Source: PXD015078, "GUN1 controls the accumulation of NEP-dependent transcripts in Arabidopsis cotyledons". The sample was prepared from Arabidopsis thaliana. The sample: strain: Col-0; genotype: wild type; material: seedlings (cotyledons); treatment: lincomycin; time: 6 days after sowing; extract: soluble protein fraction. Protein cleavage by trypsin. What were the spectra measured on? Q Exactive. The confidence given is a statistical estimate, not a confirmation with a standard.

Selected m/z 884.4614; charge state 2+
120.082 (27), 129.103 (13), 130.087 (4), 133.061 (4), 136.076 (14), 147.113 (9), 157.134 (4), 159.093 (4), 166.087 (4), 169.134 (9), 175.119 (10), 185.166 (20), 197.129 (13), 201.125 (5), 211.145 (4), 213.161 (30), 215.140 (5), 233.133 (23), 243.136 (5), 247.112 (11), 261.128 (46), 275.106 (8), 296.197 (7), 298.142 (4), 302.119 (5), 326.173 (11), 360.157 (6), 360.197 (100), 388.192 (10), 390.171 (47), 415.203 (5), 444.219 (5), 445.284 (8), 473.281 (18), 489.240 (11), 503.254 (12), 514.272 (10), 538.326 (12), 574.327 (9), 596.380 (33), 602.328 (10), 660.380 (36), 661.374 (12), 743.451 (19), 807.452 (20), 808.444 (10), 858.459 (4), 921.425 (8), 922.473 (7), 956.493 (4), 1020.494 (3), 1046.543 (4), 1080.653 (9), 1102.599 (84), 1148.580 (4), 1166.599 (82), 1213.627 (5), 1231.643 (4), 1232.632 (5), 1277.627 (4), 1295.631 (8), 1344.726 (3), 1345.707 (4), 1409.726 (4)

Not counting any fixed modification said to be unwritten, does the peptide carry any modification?
Yes, the peptide is modified: oxidation on M3 and oxidation on M12.

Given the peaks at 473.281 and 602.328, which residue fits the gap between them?
Between the peaks lies a gap of 129.047, matching glutamate (E), for which the residue mass is 129.043.

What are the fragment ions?
147.11	y1
660.38	y6
807.45	y7
922.47	y8
1166.60	y10
1295.63	y11
213.16	b2
360.20	b3
473.28	b4
602.33	b5
129.10	y1-H2O
130.09	y1-NH3
596.38	y6-CH4SO
743.45	y7-CH4SO
1102.60	y10-CH4SO
1148.58	y10-H2O
1231.64	y11-CH4SO
1277.63	y11-H2O
1344.73	y12-CH4SO
296.20	b3-CH4SO
538.33	b5-CH4SO
185.17	a2
445.28	a4
574.33	a5
215.14	internal-LE-CO
233.13	internal-M[+15.9949]L-CO
243.14	internal-LE
247.11	internal-VM[+15.9949]
261.13	internal-M[+15.9949]L
302.12	internal-PGM[+15.9949]
360.16	internal-PFD
390.17	internal-M[+15.9949]LE
415.20	internal-PGM[+15.9949]I
489.24	internal-VM[+15.9949]LE
514.27	internal-PGM[+15.9949]IV
120.08	Imm-F

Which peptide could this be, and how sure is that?
LVM[+15.9949]LEPFDFPGM[+15.9949]IVK
ID confidence: 99%

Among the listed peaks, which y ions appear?
y1, y6, y7, y8, y10 and y11.

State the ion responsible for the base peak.
The peak at m/z 360.197 belongs to b3, i.e. the first 3 residues (LVM), charge 1+.

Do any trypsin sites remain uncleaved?
The peptide contains none.